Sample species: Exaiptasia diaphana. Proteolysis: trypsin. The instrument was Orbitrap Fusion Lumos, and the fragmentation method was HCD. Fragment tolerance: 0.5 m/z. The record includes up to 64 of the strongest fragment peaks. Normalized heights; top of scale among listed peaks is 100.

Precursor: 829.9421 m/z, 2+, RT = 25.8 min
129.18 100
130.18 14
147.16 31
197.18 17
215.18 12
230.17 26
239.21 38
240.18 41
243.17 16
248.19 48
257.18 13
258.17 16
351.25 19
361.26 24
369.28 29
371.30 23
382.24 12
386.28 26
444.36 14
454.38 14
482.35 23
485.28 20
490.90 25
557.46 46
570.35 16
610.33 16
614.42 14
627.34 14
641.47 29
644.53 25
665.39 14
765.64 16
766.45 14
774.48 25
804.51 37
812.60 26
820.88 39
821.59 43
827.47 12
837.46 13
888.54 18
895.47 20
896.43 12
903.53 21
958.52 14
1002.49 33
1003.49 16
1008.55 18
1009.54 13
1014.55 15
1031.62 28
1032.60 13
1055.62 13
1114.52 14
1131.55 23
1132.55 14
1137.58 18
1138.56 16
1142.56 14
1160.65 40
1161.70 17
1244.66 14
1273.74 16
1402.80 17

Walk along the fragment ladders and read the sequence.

The neutral mass calculated from the precursor m/z 829.9421 and charge 2+ is 1657.870 Da.

With water plus a proton (19.018) as the starting point, the y ladder from the C-terminus reads:
y1 147.16: +128.14 = K/Q
y2 248.19: +101.03 = T
y3 361.26: +113.07 = L/I
y5 557.46: +196.20 = possibly P + V
y6 644.53: +87.07 = S
y7 804.51: +159.98 = C(+57.02)
y8 903.53: +99.02 = V
y9 1031.62: +128.09 = K/Q
y10 1160.65: +129.03 = E
y11 1273.74: +113.09 = L/I
y12 1402.80: +129.06 = E
Delta mass, final y ion to intact peptide (MH+): 256.08 = a mass that would fit K/Q + K/Q

Reading the b ions from the N-terminus, with a proton (1.007) as the start:
b2 257.18: +256.17 = a mass that would fit K/Q + K/Q
b3 386.28: +129.10 = E

These singly charged ions give only part of the sequence: [gap 256.17]ELE(K/Q)VC[+57.0215]S[gap 196.20]LT(K/Q). Read L as L or I.

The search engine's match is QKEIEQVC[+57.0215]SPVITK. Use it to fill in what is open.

- QK: calculated 256.154, observed 256.17
- PV: calculated 196.121, observed 196.20
Total: 1657.871 Da calculated, 1657.870 Da from the precursor.

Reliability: 0.99
Fragment matches: 129.18 is y_1-H2O, 147.16 is y_1, 230.17 is y_2-H2O, 239.21 is b_2-H2O, 240.18 is b_2-NH3, 248.19 is y_2, 257.18 is b_2, 361.26 is y_3, 369.28 is b_3-NH3, 386.28 is b_3, 482.35 is b_4-NH3, 557.46 is y_5, 610.33 is b_5-H2O, 644.53 is y_6, 804.51 is y_7, 820.88 is p-H2O^2, 827.47 is a_7, 837.46 is b_7-H2O, 903.53 is y_8, 1014.55 is y_9-NH3, 1031.62 is y_9, 1032.60 is y_9 M+1, 1160.65 is y_10, 1161.70 is y_10 M+1, 1273.74 is y_11, 1402.80 is y_12